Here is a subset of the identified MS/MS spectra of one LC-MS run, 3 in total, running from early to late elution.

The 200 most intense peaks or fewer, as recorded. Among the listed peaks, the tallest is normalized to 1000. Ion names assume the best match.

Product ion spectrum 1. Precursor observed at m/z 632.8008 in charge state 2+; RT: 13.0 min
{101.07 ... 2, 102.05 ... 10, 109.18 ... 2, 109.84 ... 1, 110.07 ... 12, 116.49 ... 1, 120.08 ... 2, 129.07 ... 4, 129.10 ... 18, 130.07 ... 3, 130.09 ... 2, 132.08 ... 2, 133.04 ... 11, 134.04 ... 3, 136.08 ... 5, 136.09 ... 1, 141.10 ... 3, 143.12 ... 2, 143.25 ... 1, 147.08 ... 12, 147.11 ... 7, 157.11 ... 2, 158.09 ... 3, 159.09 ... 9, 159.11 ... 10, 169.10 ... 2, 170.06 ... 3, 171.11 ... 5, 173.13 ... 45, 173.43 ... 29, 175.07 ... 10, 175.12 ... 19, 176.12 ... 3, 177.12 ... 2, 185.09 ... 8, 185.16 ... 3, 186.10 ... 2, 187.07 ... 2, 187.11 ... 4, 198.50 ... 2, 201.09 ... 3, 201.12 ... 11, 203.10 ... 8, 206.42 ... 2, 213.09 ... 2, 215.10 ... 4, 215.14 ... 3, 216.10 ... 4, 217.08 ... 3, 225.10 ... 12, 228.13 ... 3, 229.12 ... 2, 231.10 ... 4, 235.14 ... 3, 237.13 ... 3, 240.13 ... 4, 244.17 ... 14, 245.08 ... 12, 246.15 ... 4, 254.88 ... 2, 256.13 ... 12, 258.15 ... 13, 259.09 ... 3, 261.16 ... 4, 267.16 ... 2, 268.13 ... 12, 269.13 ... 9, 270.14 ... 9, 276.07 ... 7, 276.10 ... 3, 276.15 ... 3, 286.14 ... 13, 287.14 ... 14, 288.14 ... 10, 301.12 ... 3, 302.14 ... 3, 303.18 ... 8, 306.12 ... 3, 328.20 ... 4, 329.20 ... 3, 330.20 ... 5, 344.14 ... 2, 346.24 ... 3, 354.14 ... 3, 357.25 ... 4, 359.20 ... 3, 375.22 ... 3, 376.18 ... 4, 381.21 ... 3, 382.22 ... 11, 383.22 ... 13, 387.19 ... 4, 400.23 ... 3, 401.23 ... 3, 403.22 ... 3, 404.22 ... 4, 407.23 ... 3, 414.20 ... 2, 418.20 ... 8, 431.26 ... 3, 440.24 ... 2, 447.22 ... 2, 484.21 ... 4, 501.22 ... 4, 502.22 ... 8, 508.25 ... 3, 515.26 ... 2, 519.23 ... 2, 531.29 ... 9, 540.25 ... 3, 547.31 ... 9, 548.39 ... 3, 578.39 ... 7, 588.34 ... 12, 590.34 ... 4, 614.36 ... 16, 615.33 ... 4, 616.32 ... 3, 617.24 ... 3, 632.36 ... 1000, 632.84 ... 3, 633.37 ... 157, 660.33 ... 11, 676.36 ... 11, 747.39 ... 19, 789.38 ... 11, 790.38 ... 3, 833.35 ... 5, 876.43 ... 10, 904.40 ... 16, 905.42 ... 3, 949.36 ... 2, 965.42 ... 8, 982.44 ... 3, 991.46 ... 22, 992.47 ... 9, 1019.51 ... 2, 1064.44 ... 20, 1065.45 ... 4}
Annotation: 991.46 (y9); 747.39 (y7); 129.10 (y1-H2O); 258.15 (y2-H2O); 256.13 (b3-H2O); 147.08 (a2); 676.36 (y6); 175.07 (b2); 876.43 (y8); 102.05 (imm E); 547.31 (y5); 992.47 (y9 isotope); 147.11 (y1); 246.15 (a3); 276.15 (y2); 375.22 (y3); 130.09 (y1-NH3)
Top candidate: SSVDEAETAVEK
Estimated confidence: 0.99
Lower-ranked matches: none
Mods: none; Intensity explained: 9%; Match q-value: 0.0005

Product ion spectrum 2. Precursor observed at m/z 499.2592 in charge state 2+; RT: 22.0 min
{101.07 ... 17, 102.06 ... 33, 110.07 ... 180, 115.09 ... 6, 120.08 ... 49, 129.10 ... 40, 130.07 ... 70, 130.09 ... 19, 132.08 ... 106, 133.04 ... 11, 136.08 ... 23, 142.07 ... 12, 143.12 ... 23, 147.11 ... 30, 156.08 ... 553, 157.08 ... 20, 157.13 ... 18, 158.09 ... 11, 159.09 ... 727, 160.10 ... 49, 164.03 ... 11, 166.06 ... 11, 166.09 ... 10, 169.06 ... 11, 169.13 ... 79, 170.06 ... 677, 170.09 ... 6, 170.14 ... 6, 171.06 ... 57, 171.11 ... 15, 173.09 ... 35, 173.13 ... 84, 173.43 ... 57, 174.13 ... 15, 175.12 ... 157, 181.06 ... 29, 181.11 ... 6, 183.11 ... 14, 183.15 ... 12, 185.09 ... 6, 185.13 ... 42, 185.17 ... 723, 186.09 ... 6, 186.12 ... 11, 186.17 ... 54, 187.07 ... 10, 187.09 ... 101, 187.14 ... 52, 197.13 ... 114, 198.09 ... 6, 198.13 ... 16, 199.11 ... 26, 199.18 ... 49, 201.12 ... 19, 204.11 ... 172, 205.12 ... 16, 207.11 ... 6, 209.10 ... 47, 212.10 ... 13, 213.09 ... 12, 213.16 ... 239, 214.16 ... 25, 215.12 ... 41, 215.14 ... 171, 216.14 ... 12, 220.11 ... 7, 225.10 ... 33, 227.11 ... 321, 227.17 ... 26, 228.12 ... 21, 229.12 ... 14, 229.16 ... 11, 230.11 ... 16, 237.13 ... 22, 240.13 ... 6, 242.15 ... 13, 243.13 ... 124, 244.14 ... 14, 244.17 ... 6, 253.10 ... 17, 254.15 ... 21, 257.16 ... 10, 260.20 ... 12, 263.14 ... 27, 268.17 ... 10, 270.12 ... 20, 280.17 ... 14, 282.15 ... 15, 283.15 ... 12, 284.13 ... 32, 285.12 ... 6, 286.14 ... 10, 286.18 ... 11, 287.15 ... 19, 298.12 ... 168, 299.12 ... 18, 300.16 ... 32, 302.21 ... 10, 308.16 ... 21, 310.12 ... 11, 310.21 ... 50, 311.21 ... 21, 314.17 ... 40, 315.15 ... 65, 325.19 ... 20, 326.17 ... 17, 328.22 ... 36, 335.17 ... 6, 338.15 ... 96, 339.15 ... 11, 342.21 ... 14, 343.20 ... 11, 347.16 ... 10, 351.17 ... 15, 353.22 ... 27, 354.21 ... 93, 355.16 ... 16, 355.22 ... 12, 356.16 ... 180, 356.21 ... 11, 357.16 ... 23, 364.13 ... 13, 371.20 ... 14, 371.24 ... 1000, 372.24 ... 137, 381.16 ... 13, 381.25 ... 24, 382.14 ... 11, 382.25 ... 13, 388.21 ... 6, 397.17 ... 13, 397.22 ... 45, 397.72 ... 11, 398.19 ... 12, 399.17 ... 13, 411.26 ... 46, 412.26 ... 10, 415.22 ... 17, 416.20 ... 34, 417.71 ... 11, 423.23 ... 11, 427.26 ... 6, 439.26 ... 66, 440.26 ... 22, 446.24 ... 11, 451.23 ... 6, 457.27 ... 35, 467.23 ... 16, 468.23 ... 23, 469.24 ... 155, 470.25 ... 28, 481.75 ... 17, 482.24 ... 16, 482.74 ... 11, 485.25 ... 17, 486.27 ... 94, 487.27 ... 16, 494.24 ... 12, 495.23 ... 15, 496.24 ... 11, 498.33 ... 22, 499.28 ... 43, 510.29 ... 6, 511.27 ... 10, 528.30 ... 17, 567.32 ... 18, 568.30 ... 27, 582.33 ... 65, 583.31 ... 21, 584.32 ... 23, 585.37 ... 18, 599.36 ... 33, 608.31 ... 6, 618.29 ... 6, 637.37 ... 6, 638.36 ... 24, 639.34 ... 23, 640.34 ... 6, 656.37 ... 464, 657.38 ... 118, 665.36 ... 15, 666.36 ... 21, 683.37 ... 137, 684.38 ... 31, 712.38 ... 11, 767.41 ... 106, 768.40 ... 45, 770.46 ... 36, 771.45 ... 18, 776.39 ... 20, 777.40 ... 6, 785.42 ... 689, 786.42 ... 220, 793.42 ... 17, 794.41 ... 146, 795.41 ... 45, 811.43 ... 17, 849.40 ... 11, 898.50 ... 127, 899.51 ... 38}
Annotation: 159.09 (imm W); 156.08 (y1); 227.11 (y2); 356.16 (y3); 110.07 (imm H); 298.12 (b2-NH3); 469.24 (y4); 794.41 (y7-NH3); 683.37 (y6); 338.15 (y3-H2O); 315.15 (b2); 582.33 (y5); 310.21 (internal-TLI-H2O); 160.10 (imm W isotope); 209.10 (y2-H2O); 397.22 (y7-H2O++); 795.41 (y7-NH3 isotope); 314.17 (internal-IEA); 328.22 (internal-TLI); 457.27 (internal-TLIE); 416.20 (b3); 102.06 (imm E); 684.38 (y6 isotope); 470.25 (y4 isotope); 357.16 (y3 isotope); 228.12 (y2 isotope); 157.08 (y1 isotope); 325.19 (internal-QTL-H2O); 287.15 (a2); 299.12 (b2-NH3 isotope); 101.07 (imm Q); 793.42 (y7-H2O); 811.43 (y7); 665.36 (y6-H2O); 399.17 (b3-NH3); 398.19 (b3-H2O); 343.20 (internal-QTL); 397.72 (y7-H2O++ isotope); 339.15 (y3-H2O isotope); 511.27 (b4-H2O); 451.23 (y4-H2O); 427.26 (internal-LIEA)
Top candidate: WQTLIEAH
Estimated confidence: 0.99
Lower-ranked matches: none
Mods: none; Intensity explained: 30%; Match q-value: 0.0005

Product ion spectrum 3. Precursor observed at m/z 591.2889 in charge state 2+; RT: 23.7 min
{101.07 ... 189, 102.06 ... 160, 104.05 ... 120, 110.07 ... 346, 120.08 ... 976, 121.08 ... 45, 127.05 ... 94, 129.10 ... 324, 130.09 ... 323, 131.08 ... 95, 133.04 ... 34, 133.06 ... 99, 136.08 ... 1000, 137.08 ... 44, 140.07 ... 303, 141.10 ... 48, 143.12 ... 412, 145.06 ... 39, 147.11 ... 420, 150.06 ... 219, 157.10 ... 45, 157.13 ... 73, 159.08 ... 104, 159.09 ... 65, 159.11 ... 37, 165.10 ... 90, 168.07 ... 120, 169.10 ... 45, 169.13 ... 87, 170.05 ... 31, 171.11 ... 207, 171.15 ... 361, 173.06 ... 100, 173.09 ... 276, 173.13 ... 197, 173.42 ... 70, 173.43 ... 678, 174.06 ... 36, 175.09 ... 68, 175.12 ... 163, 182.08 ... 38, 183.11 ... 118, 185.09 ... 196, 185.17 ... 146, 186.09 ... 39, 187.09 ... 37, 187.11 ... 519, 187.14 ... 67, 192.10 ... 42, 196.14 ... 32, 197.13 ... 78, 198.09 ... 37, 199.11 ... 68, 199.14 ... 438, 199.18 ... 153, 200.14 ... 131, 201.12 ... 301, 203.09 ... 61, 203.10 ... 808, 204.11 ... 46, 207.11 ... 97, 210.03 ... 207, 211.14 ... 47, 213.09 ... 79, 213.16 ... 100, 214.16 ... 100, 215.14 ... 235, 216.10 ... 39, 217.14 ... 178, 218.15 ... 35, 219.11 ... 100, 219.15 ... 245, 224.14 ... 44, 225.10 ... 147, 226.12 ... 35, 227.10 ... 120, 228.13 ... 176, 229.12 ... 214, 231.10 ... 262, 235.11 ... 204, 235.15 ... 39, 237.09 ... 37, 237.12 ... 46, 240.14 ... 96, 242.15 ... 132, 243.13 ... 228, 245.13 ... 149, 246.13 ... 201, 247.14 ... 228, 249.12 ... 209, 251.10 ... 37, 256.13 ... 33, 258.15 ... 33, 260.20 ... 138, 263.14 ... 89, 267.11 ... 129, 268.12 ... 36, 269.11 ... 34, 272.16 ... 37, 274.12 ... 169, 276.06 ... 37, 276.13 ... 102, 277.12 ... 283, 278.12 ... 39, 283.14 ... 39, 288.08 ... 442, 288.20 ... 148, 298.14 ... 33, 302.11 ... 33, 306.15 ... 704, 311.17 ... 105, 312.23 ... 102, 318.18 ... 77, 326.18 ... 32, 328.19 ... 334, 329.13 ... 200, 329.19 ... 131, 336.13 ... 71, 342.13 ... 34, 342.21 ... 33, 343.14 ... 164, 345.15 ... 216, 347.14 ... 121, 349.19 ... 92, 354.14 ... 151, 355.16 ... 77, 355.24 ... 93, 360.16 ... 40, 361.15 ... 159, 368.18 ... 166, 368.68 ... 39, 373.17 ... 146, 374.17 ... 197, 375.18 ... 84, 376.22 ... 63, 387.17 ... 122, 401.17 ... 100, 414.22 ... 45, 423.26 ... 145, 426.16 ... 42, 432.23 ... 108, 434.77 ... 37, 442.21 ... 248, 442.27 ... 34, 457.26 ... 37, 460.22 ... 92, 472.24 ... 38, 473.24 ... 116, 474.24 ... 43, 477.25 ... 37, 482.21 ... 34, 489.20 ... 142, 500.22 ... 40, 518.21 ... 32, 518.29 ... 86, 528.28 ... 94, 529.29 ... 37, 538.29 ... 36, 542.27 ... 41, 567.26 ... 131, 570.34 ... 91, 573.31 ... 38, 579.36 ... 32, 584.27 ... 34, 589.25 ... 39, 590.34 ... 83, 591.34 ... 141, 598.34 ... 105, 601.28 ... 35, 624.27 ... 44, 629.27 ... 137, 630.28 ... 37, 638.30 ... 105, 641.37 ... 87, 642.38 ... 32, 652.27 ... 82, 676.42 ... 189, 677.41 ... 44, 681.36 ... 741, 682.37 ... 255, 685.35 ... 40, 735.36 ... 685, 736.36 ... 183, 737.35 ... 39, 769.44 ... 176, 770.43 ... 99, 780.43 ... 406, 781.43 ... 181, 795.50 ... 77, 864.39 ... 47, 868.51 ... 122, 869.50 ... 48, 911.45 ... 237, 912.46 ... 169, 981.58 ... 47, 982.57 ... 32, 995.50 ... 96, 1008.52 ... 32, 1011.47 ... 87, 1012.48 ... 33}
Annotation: 120.08 (imm F); 735.36 (y7); 147.11 (y1); 143.12 (a2); 129.10 (y1-H2O); 130.09 (y1-NH3); 201.12 (y2-NH3); 171.11 (b2); 736.36 (y7 isotope); 368.18 (y7++); 102.06 (imm E); 567.26 (y5); 104.05 (imm M); 638.30 (y6); 349.19 (y3); 1011.47 (y9); 318.18 (b3); 864.39 (y8); 121.08 (imm F isotope); 368.68 (y7++ isotope); 218.15 (y2); 1012.48 (y9 isotope)
Top candidate: AVFEPASMMAK
Estimated confidence: 0.85
Lower-ranked matches: none
Mods: none; Intensity explained: 18%; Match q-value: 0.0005

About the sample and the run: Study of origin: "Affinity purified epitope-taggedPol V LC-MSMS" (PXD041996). This one is from Arabidopsis thaliana. RNA polymerase V was affinity purified from an Arabidopsis thaliana T87 cell line stably expressing FLAG-tagged NRPE1 and analysed by LC-MS/MS to confirm its subunit composition, supporting a cryo-EM structure of the Pol V elongation complex bound to KTF1. A single run was acquired. Sample conditions: strain: T87 cell line; material: cultured cells; genotype: stably expressing 3xFLAG-10xHis-NRPE1 and GFP; extract: anti-FLAG affinity purified Pol V complex; medium: JPL3 medium. Digestion of the proteins employed trypsin. Spectra were recorded on Q Exactive using HCD fragmentation.